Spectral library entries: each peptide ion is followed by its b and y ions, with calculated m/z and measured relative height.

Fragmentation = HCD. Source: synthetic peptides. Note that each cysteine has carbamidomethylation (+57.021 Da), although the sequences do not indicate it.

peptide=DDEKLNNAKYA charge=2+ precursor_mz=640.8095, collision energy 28
596.286 : 10000 <b10^2>;
253.118 : 9800 <y2>;
525.783 : 4700 <y9^2>;
1028.501 : 4299 <b9>;
900.406 : 4099 <b8>;
381.213 : 2600 <y3>;
583.296 : 2500 <y10^2>;
231.061 : 2100 <b2>;
601.283 : 2000 <b5>;
793.420 : 2000 <y7>;
680.336 : 1801 <y6>;
360.104 : 1400 <b3>;
715.326 : 1400 <b6>;
829.369 : 1300 <b7>;
461.261 : 1100 <y8^2>;
415.188 : 900 <b7^2>;
452.250 : 900 <y4>;
514.754 : 900 <b9^2>;
488.199 : 700 <b4>;
566.293 : 700 <y5>;
921.515 : 600 <y8>;
450.707 : 300 <b8^2>;
1050.558 : 200 <y9>

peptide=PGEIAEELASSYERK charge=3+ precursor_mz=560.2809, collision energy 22
791.391 : 10000 <y14^2>;
641.817 : 6665 <y11^2>;
762.881 : 3333 <y13^2>;
769.384 : 3333 <y6>

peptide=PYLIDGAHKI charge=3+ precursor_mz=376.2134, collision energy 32
640.341 : 10000 <y6>;
261.123 : 7070 <b2>;
753.425 : 6724 <y7>;
260.197 : 5347 <y2>;
397.256 : 5347 <y3>;
132.102 : 4312 <y1>;
525.314 : 4138 <y5>;
374.207 : 2069 <b3>;
263.161 : 1552 <y5^2>;
377.216 : 1207 <y7^2>;
468.293 : 1207 <y4>;
199.132 : 862 <y3^2>;
320.674 : 862 <y6^2>;
234.650 : 517 <y4^2>

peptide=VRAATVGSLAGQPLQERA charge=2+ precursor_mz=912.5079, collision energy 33
1111.622 : 10000 <b12>;
1226.649 : 7759 <y12>;
867.984 : 6553 <b17^2>;
713.394 : 5171 <y6>;
246.156 : 4827 <y2>;
898.474 : 3794 <y8>;
969.511 : 3621 <y9>;
1568.839 : 3447 <y16>;
1325.717 : 3103 <y13>;
256.177 : 2759 <b2>;
1426.765 : 2585 <y14>;
855.505 : 2413 <b9>;
1321.759 : 2413 <b14>;
926.542 : 2241 <b10>;
1082.595 : 2241 <y10>;
1497.802 : 2069 <y15>;
983.563 : 1724 <b11>;
862.974 : 1552 <y17^2>;
1169.627 : 1552 <y11>;
1578.860 : 1552 <b16>;
375.199 : 1379 <y3>;
598.367 : 1379 <b6>;
327.214 : 1207 <b3>;
503.257 : 1207 <y4>;
742.421 : 1207 <b8>;
655.389 : 1035 <b7>;
499.299 : 862 <b5>;
841.453 : 862 <y7>;
398.251 : 690 <b4>;
428.256 : 690 <b9^2>;
604.841 : 690 <b13^2>;
1449.817 : 690 <b15>;
463.775 : 517 <b10^2>;
492.285 : 517 <b11^2>;
556.315 : 517 <b12^2>;
725.412 : 345 <b15^2>

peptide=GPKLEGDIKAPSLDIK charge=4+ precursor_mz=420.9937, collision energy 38
147.113 : 10000 <y1>;
260.197 : 8599 <y2>;
396.261 : 3899 <b4>;
283.176 : 2800 <b3>;
155.081 : 2700 <b2>;
375.224 : 2700 <y3>;
575.340 : 1899 <y5>;
672.393 : 1400 <y6>;
697.352 : 1200 <b7>;
488.308 : 1100 <y4>;
525.303 : 1100 <b5>;
810.436 : 1000 <b8>;
743.430 : 800 <y7>;
505.287 : 700 <b10^2>;
288.174 : 400 <y5^2>;
582.325 : 400 <b6>;
336.700 : 300 <y6^2>;
263.155 : 200 <b5^2>;
429.238 : 200 <y12^3>;
436.266 : 200 <y8^2>;
871.525 : 100 <y8>

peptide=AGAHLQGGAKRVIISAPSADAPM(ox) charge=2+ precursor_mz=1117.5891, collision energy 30
263.106 : 10000 <y2>;
951.021 : 5098 <b20^2>;
986.540 : 4800 <b21^2>;
704.292 : 2200 <y7>;
334.143 : 1700 <y3>;
450.246 : 1700 <b5>;
1530.886 : 1500 <b16>;
337.162 : 1300 <b4>;
578.305 : 1200 <b6>;
1372.817 : 1000 <b14>;
765.947 : 900 <b16^2>;
166.053 : 700 <y1>;
1259.733 : 700 <b13>;
893.508 : 600 <b19^2>;
1035.066 : 500 <b22^2>;
1972.072 : 500 <b21>;
775.329 : 400 <y8>;
857.989 : 400 <b18^2>;
862.361 : 400 <y9>;
1459.849 : 400 <b15>;
1901.035 : 400 <b20>;
635.326 : 300 <b7>;
686.912 : 300 <b14^2>;
692.347 : 300 <b8>;
763.385 : 300 <b9>;
891.480 : 300 <b10>;
730.428 : 200 <b15^2>;
814.473 : 200 <b17^2>;
1047.581 : 200 <b11>;
1146.649 : 200 <b12>

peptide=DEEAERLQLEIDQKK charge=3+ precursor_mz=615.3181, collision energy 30
800.439 : 10000 <y13^2>;
735.917 : 7500 <y12^2>;
245.077 : 6899 <b2>;
700.399 : 2800 <y11^2>;
374.119 : 1899 <b3>;
631.377 : 1899 <y5>;
760.420 : 1899 <y6>;
403.266 : 1300 <y3>;
518.293 : 1300 <y4>;
873.504 : 1300 <y7>;
635.878 : 1100 <y10^2>;
147.113 : 1000 <y1>;
486.225 : 900 <b8^2>;
971.443 : 800 <b8>;
275.208 : 700 <y2>;
437.256 : 500 <y7^2>;
730.300 : 500 <b6>;
843.384 : 500 <b7>;
445.157 : 400 <b4>;
316.192 : 300 <y5^2>;
365.654 : 300 <b6^2>;
542.767 : 300 <b9^2>;
1084.527 : 300 <b9>;
380.714 : 200 <y6^2>;
501.285 : 200 <y8^2>;
557.827 : 200 <y9^2>;
864.960 : 200 <y14^2>;
1213.570 : 200 <b10>;
1001.563 : 100 <y8>;
1326.654 : 100 <b11>

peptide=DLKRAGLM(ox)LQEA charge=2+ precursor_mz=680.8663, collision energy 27
636.342 : 10000 <b11^2>;
571.821 : 8716 <b10^2>;
623.353 : 3333 <y11^2>;
1014.576 : 2563 <b9>;
901.492 : 2307 <b8>;
507.792 : 1794 <b9^2>;
347.156 : 1538 <y3>;
754.457 : 1538 <b7>;
451.250 : 1282 <b8^2>;
566.811 : 1282 <y10^2>;
1142.635 : 1282 <b10>;
513.314 : 1025 <b4>;
219.098 : 769 <y2>;
584.352 : 769 <b5>;
641.373 : 769 <b6>;
1004.519 : 769 <y9>;
229.118 : 513 <b2>;
460.240 : 513 <y4>

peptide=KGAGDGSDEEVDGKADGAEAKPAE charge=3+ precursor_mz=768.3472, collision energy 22
316.150 : 10000 <y3>;
994.446 : 8301 <b21^2>;
572.286 : 7100 <y12^2>;
766.329 : 7100 <b16^2>;
708.815 : 3899 <b15^2>;
772.384 : 2800 <y8>;
894.880 : 2200 <b19^2>;
629.799 : 2100 <y13^2>;
1160.470 : 2100 <b12>;
887.411 : 1801 <y9>;
958.448 : 1801 <y10>;
515.282 : 1600 <y5>;
1087.970 : 1600 <y23^2>;
679.333 : 1500 <y14^2>;
930.398 : 1500 <b20^2>;
673.297 : 1300 <b14^2>;
946.375 : 1300 <b10>;
429.209 : 1100 <b5>;
808.376 : 1100 <y16^2>;
1045.443 : 1100 <b11>;
937.916 : 1000 <y19^2>;
995.430 : 1000 <y20^2>;
688.290 : 800 <b8>;
186.124 : 700 <b2>;
444.245 : 700 <y4>;
817.332 : 600 <b9>;
479.727 : 500 <y10^2>;
743.855 : 500 <y15^2>;
794.840 : 500 <b17^2>;
1217.492 : 500 <b13>;
543.775 : 400 <y11^2>;
830.358 : 400 <b18^2>;
148.060 : 300 <y1>;
219.098 : 300 <y2>;
473.691 : 300 <b10^2>;
644.325 : 300 <y6>;
1059.459 : 300 <y22^2>;
257.161 : 200 <b3>;
715.362 : 200 <y7>;
1258.591 : 200 <y13>;
1023.940 : 100 <y21^2>;
1143.564 : 100 <y12>;
1345.587 : 100 <b14>

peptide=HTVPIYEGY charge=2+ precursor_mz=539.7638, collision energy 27
182.081 : 10000 <y1>;
239.103 : 9302 <y2>;
548.319 : 8901 <b5>;
711.382 : 6001 <b6>;
840.425 : 5698 <b7>;
897.446 : 3799 <b8>;
338.182 : 3601 <b3>;
368.145 : 1000 <y3>;
356.195 : 800 <b6^2>;
531.209 : 800 <y4>;
741.345 : 800 <y6>;
435.235 : 300 <b4>;
449.227 : 300 <b8^2>

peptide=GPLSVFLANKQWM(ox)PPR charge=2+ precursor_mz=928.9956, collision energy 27
369.224 : 10000 <y3>;
1143.573 : 9165 <y9>;
1403.725 : 7500 <y11>;
1072.536 : 6665 <y8>;
1256.657 : 5835 <y10>;
702.366 : 5000 <y11^2>;
830.398 : 5000 <y6>;
795.417 : 4167 <y13^2>;
1488.767 : 4167 <b13>;
751.900 : 2500 <y12^2>;
958.493 : 2500 <y7>;
155.081 : 1666 <b2>;
268.166 : 1666 <b3>;
454.266 : 1666 <b5>;
516.260 : 1666 <y4>;
785.456 : 1666 <b8>;
1027.594 : 1666 <b10>;
1155.652 : 1666 <b11>;
1341.731 : 1666 <b12>;
355.198 : 833 <b4>;
714.419 : 833 <b7>;
900.485 : 833 <y15^2>;
1502.794 : 833 <y12>;
1589.826 : 833 <y13>

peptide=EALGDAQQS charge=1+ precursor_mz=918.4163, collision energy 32
201.087 : 10000 <b2>;
486.219 : 9502 <b5>;
813.374 : 7749 <b8>;
557.257 : 7500 <b6>;
234.108 : 6499 <y2>;
685.315 : 6499 <b7>;
718.337 : 6499 <y7>;
362.167 : 5752 <y3>;
314.171 : 5000 <b3>